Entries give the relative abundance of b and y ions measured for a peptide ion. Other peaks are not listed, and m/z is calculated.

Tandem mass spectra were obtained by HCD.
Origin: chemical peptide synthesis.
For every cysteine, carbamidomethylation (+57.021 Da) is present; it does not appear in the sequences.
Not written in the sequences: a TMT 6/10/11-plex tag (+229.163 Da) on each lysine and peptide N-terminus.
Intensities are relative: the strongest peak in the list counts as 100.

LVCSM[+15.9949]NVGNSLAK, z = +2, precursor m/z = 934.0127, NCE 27
(343.25) 84 (b1); (376.28) 100 (y1); (442.32) 92 (b2);
(447.31) 56 (y2); (560.40) 17 (y3); (602.35) 35 (b3);
(647.43) 26 (y4); (689.39) 17 (b4); (713.36) 4 (y11^2);
(761.47) 14 (y5); (762.89) 4 (y12^2); (818.49) 81 (y6);
(836.42) 13 (b5); (917.56) 19 (y7); (950.46) 13 (b6);
(1031.60) 18 (y8); (1049.53) 32 (b7); (1106.55) 5 (b8);
(1178.64) 5 (y9); (1220.60) 6 (b9); (1265.67) 8 (y10);
(1307.63) 4 (b10); (1420.71) 6 (b11); (1425.70) 16 (y11);
(1491.75) 12 (b12); (1524.77) 12 (y12)

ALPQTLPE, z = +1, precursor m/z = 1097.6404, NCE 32
(245.11) 10 (y2); (301.21) 42 (b1); (358.20) 2 (y3);
(414.29) 100 (b2); (511.34) 4 (b3); (639.40) 24 (b4);
(684.36) 9 (y6); (740.45) 59 (b5); (797.44) 1 (y7);
(853.53) 51 (b6)

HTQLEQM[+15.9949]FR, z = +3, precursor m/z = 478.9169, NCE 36
(175.12) 27 (y1); (184.12) 31 (b1^2); (234.64) 16 (b2^2);
(298.67) 68 (b3^2); (322.19) 24 (y2); (355.21) 11 (b4^2);
(367.23) 100 (b1); (419.73) 7 (b5^2); (468.28) 56 (b2);
(469.22) 12 (y3); (483.76) 2 (b6^2); (596.34) 61 (b3);
(597.28) 24 (y4); (709.42) 8 (b4); (726.32) 33 (y5);
(838.46) 6 (b5); (839.41) 15 (y6); (967.47) 1 (y7)

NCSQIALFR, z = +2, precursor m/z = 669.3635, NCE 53
(175.12) 100 (y1); (322.19) 15 (y2); (344.21) 62 (b1);
(435.27) 6 (y3); (504.24) 55 (b2); (506.31) 9 (y4);
(591.28) 57 (b3); (619.39) 4 (y5); (719.33) 70 (b4);
(832.42) 11 (b5); (903.46) 4 (b6); (994.51) 3 (y8)

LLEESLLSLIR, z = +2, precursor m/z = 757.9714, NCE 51
(175.12) 100 (y1); (288.20) 13 (y2); (343.25) 87 (b1);
(401.29) 7 (y3); (456.34) 47 (b2); (488.32) 8 (y4);
(585.38) 58 (b3); (601.40) 5 (y5); (714.42) 61 (b4);
(801.46) 60 (b5); (914.54) 11 (b6); (930.56) 3 (y8);
(1027.62) 2 (b7); (1059.60) 1 (y9); (1172.69) 1 (y10)

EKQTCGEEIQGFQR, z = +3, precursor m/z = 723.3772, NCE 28
(175.12) 37 (y1); (303.18) 6 (y2); (358.74) 15 (b2^2);
(359.21) 14 (b1); (422.77) 28 (b3^2); (450.25) 3 (y3);
(473.29) 29 (b4^2); (507.27) 22 (y4); (553.31) 29 (b5^2);
(581.82) 15 (b6^2); (635.33) 20 (y5); (646.34) 49 (b7^2);
(710.86) 100 (b8^2); (748.41) 24 (y6); (767.40) 43 (b9^2);
(831.43) 36 (b10^2); (859.94) 24 (b11^2); (877.45) 13 (y7);
(905.46) 14 (y13^2); (933.48) 11 (b12^2); (997.51) 19 (b13^2);
(1006.50) 95 (y8); (1063.52) 14 (y9); (1324.59) 4 (y11)

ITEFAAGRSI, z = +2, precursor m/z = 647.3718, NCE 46
(132.10) 16 (y1); (219.13) 29 (y2); (343.25) 64 (b1);
(375.24) 8 (y3); (432.26) 8 (y4); (444.30) 29 (b2);
(503.29) 11 (y5); (538.31) 5 (b8^2); (573.34) 100 (b3);
(581.82) 2 (b9^2); (720.41) 60 (b4); (721.40) 36 (y7);
(791.45) 36 (b5); (850.44) 7 (y8); (862.49) 8 (b6);
(919.51) 5 (b7); (951.49) 15 (y9)

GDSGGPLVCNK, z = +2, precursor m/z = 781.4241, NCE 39
(287.19) 12 (b1); (376.28) 51 (y1); (402.22) 100 (b2);
(489.25) 26 (b3); (490.32) 34 (y2); (546.27) 20 (b4);
(603.29) 43 (b5); (650.35) 85 (y3); (700.35) 14 (b6);
(749.42) 34 (y4); (813.43) 54 (b7); (912.50) 43 (b8);
(959.55) 26 (y6); (1016.58) 12 (y7); (1073.60) 17 (y8);
(1160.63) 33 (y9); (1186.57) 13 (b10)

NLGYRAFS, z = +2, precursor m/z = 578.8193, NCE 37
(253.12) 25 (y2); (344.21) 79 (b1); (417.25) 100 (b5^2);
(452.76) 48 (b6^2); (457.30) 42 (b2); (514.32) 100 (b3);
(526.30) 57 (b7^2); (677.38) 55 (b4); (700.34) 33 (y6);
(813.43) 40 (y7)

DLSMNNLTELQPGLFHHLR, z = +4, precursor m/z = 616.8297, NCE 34
(175.12) 11 (y1); (281.66) 5 (y4^2); (288.20) 6 (y2);
(345.20) 6 (b1); (355.20) 3 (y5^2); (425.26) 19 (y3);
(440.25) 3 (y7^2); (458.28) 13 (b2); (488.78) 72 (y8^2);
(545.31) 63 (b3); (552.81) 7 (y9^2); (562.32) 18 (y4);
(609.35) 19 (y10^2); (673.87) 17 (y11^2); (676.35) 41 (b4);
(709.39) 16 (y5); (724.39) 49 (y12^2); (780.94) 6 (y13^2);
(790.40) 45 (b5); (822.47) 5 (y6); (879.49) 10 (y7);
(904.44) 53 (b6); (976.55) 100 (y8); (1017.52) 4 (b7);
(1104.61) 6 (y9); (1217.69) 3 (y10)